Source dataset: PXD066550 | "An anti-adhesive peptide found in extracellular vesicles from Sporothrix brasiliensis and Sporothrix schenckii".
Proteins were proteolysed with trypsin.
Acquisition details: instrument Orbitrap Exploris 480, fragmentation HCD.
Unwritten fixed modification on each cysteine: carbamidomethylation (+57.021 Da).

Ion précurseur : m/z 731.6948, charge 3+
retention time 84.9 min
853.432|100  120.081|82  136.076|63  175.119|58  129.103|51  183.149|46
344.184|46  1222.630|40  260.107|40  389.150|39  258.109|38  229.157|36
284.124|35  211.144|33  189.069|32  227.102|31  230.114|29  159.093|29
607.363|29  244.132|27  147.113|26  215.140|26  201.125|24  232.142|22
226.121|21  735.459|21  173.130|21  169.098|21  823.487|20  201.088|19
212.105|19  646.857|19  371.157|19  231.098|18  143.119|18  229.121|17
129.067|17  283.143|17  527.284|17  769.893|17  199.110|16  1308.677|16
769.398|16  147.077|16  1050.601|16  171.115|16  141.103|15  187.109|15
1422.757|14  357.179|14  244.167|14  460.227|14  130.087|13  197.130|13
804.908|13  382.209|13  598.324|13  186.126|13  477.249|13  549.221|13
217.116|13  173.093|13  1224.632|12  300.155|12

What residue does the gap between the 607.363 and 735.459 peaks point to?
Difference 128.096, in line with lysine (K) (residue mass 128.095).

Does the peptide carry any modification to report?
None to report.

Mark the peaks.
853.43 = y15 2+; 136.08 = imm Y; 175.12 = y1; 1222.63 = y10; 260.11 = b3; 389.15 = b4; 258.11 = int(GAE); 284.12 = int(PAD); 189.07 = b2; 159.09 = imm W; 607.36 = y5; 735.46 = y6; 371.16 = int(PADS); 769.40 = y13 2+; 1422.76 = y12; 357.18 = int(GAEV); 804.91 = y14 2+; 300.16 = int(AEV)

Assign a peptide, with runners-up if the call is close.
MGAEVPADSLGDEWKGYIVR
P(correct): 99%
Close rivals: -